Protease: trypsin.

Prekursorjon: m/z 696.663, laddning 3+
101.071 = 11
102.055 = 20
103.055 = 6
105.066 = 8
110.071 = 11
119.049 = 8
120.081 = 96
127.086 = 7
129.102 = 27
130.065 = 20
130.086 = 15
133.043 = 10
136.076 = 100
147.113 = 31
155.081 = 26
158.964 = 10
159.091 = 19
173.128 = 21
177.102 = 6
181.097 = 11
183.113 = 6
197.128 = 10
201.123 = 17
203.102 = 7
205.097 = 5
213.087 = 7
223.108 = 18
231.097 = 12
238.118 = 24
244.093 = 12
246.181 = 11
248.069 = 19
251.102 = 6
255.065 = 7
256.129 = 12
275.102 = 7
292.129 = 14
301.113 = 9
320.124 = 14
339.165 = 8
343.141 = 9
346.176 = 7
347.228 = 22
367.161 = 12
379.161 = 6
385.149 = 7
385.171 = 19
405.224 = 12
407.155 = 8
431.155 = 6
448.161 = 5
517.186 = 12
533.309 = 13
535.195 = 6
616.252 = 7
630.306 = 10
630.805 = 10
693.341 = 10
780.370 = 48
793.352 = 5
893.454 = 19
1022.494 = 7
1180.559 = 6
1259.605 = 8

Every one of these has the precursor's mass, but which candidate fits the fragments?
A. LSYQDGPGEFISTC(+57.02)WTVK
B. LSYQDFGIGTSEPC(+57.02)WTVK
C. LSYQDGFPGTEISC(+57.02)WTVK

Candidate C, LSYQDGFPGTEISC(+57.02)WTVK. b and y ions matched: 6 for A, 6 for B and 10 for C.

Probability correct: 99%
Peak assignments: 147.113 [y1], 246.181 [y2], 347.228 [y3], 533.309 [y4], 693.341 [y5], 780.370 [y6], 893.454 [y7], 1022.494 [y8], 1180.559 [y10], 201.123 [b2], 129.102 [y1-H2O], 130.086 [y1-NH3], 1259.605 [y11-H2O], 630.306 [y11-H2O(2+)], 630.805 [y11-NH3(2+)], 183.113 [b2-H2O], 346.176 [b3-H2O], 793.352 [b7-H2O], 173.128 [a2], 127.086 [int PG-CO], 155.081 [int PG], 177.102 [int GF-CO], 203.102 [int TE-CO], 205.097 [int GF], 213.087 [int TE-H2O], 223.108 [int SY-CO], 231.097 [int TE], 238.118 [int PGT-H2O], 244.093 [int QD], 248.069 [int SC(+57.02)], 251.102 [int SY], 256.129 [int PGT], 292.129 [int YQ], 301.113 [int QDG], 320.124 [int DGF], 379.161 [int SYQ], 385.171 [int PGTE], 407.155 [int YQD], 448.161 [int C(+57.02)WT], 535.195 [int SC(+57.02)WT], 101.071 [imm Q], 102.055 [imm E], 120.081 [imm F], 133.043 [imm C(cam)], 136.076 [imm Y], 159.091 [imm W]